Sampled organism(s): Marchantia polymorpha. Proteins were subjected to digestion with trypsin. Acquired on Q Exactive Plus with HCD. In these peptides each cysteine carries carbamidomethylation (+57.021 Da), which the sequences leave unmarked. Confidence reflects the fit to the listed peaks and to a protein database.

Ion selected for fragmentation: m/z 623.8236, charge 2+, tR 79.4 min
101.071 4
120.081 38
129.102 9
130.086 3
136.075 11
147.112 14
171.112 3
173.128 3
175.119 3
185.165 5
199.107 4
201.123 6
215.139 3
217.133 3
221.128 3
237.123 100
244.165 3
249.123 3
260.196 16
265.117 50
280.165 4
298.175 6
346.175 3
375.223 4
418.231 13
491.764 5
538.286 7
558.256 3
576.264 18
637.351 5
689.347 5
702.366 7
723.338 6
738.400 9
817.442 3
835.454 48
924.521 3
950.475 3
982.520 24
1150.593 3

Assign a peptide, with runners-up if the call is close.
1. TYFPTVYDIK [very strong]

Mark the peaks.
120.081: imm F
129.102: y1-18
130.086: y1-17
136.075: imm Y
147.112: y1
171.112: PT-28 internal
173.128: TV-28 internal
199.107: PT internal
201.123: TV internal
237.123: a2
260.196: y2
265.117: b2
280.165: PTV-18 internal
298.175: PTV internal
346.175: FPT internal
375.223: y3
418.231: y7(2+)
491.764: y8(2+)
538.286: y4
576.264: PTVYD internal
637.351: y5
689.347: PTVYDI internal
738.400: y6
817.442: y7-18
835.454: y7
982.520: y8

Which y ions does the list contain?
y1, y2, y3, y4, y5, y6, y7 and y8.

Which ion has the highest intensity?
m/z 237.123 represents a2, namely the first 2 residues (TY), charge 1+, minus CO.